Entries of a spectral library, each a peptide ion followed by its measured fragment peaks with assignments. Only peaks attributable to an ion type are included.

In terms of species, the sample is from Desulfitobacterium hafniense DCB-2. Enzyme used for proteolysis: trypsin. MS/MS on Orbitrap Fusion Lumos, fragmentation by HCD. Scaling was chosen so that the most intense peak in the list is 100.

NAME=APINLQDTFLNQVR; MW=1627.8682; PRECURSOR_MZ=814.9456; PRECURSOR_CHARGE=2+
[101.071,5] [imm Q]
[120.081,12] [imm F]
[141.103,66] [a2]
[158.093,7] [y1-17]
[169.098,64] [b2]
[175.120,26] [y1]
[183.150,47] [int(PI-28)]
[200.140,18] [int(IN-28)]
[211.145,25] [int(PI)]
[228.135,20] [int(IN)]
[243.110,12] [int(NQ)]
[244.094,7] [int(QD)]
[249.125,5] [int(TF)]
[257.162,6] [y2-17]
[264.172,27] [b3-18]
[274.188,9] [y2]
[282.182,12] [b3]
[325.188,49] [int(PIN)]
[345.142,6] [int(QDT)]
[346.141,9] [int(DTF-18)]
[356.194,9] [int(NLQ)]
[364.152,7] [int(DTF)]
[379.199,8] [b4-17]
[396.226,23] [b4]
[402.247,9] [y3]
[438.273,8] [int(PINL)]
[481.315,12] [a5]
[499.265,14] [y4-17]
[509.310,5] [b5]
[516.291,24] [y4]
[629.375,19] [y5]
[776.444,22] [y6]
[860.465,5] [y7-17]
[877.492,100] [y7]
[974.508,6] [y8-18]
[975.496,7] [y8-17]
[992.519,70] [y8]
[1102.567,15] [y9-18]
[1103.552,24] [y9-17]
[1120.578,83] [y9]
[1233.661,45] [y10]
[1330.676,24] [y11-17]
[1347.706,62] [y11]
[1443.768,5] [y12-17]
[1460.787,25] [y12]
END
Confidence: high, 99%

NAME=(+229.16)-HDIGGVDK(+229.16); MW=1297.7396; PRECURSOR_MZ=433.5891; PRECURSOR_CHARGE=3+
[110.072,5] [imm H]
[157.098,2] [int(GV)]
[184.119,14] [b1^2]
[230.171,47] [tag ion]
[241.633,24] [b2^2]
[246.157,8] [y2^2]
[298.175,3] [b3^2]
[326.686,9] [b4^2]
[339.236,8] [a1]
[355.196,4] [b5^2]
[359.250,2] [y1-17]
[367.231,30] [b1]
[376.277,55] [y1]
[473.294,2] [y2-18]
[482.258,100] [b2]
[491.305,63] [y2]
[567.346,3] [a3]
[590.373,6] [y3]
[595.342,5] [b3]
[647.394,9] [y4]
[652.364,12] [b4]
[681.390,4] [a5]
[704.416,19] [y5]
[709.384,21] [b5]
END
Confidence: high, 99%